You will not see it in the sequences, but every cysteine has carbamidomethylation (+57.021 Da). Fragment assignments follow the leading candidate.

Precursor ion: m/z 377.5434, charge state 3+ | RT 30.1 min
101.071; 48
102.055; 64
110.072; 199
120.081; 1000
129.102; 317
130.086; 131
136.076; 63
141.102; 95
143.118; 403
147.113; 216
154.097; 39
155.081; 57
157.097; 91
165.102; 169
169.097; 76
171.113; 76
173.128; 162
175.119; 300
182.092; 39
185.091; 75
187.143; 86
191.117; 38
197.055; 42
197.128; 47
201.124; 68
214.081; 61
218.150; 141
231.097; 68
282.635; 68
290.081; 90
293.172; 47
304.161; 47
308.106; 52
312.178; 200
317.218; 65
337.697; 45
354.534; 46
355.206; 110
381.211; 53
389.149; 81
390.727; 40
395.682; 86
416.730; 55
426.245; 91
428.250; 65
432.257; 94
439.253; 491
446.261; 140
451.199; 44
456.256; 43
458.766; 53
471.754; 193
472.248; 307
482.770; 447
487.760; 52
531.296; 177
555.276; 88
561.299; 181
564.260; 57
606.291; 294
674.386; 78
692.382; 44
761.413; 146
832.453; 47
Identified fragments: 175.12 (y1), 304.16 (y2), 432.26 (y3), 561.30 (y4), 674.39 (y5), 337.70 (y5²⁺), 761.41 (y6), 381.21 (y6²⁺), 832.45 (y7), 416.73 (y7²⁺), 171.11 (b2), 471.75 (y8-H2O²⁺), 472.25 (y8-NH3²⁺), 143.12 (a2), 101.07 (Q immonium), 102.06 (E immonium)
Proposed sequence: AVQASIEKER
Confidence in the match: high
Cleavages seen: 8 of 9 | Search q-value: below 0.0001 | From protein: Probable thioesterase PNKD (Pnkd, Q69ZP3) | Location: 153-162 | Measured neutral mass: 1129.608 Da

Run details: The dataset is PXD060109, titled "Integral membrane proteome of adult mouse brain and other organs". The specimen is from Mus musculus. The enzyme used for digestion was trypsin.